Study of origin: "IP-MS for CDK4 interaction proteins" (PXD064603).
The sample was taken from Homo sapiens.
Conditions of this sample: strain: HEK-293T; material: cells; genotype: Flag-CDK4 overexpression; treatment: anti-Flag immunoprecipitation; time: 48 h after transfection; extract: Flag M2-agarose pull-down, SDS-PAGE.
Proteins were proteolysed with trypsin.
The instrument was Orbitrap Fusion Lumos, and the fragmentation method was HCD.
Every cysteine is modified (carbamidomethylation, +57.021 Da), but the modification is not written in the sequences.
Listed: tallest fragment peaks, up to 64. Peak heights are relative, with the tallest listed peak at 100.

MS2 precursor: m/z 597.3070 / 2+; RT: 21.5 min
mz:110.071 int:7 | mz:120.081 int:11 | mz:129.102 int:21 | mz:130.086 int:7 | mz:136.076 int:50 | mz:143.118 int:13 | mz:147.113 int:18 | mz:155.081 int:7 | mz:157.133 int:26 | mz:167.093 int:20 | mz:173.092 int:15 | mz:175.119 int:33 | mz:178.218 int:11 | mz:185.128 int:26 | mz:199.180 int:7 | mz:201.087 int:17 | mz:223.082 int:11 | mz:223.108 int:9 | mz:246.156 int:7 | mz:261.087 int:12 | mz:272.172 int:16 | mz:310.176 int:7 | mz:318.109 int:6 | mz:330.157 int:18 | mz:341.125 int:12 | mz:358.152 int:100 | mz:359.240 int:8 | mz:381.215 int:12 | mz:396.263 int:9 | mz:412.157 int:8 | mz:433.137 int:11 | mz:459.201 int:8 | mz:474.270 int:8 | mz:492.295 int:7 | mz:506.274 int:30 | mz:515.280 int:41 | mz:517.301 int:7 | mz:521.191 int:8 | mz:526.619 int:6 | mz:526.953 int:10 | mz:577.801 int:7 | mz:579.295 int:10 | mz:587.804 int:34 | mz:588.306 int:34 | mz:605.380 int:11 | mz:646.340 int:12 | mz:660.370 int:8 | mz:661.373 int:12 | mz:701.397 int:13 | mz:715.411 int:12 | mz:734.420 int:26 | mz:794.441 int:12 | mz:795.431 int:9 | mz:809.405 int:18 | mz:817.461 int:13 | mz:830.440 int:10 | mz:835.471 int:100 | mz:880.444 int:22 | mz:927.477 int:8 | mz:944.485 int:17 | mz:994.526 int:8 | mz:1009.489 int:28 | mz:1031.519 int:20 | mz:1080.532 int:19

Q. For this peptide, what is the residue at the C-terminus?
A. Lysine, symbol K.

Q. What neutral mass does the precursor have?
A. First m/z − 1.00728, then × 2: 1192.599 Da.

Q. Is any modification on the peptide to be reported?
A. No, none.

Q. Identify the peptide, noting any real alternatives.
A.
  LAEAYEQIEK (prob. 0.99)

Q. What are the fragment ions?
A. {"147.113": "y1", "517.301": "y4", "646.340": "y5", "809.405": "y6", "880.444": "y7", "1009.489": "y8", "1080.532": "y9", "185.128": "b2", "129.102": "y1-H2O", "130.086": "y1-NH3", "157.133": "a2", "588.306": "prec-H2O²⁺", "136.076": "imm(Y)"}

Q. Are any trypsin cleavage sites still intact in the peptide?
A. Zero missed sites.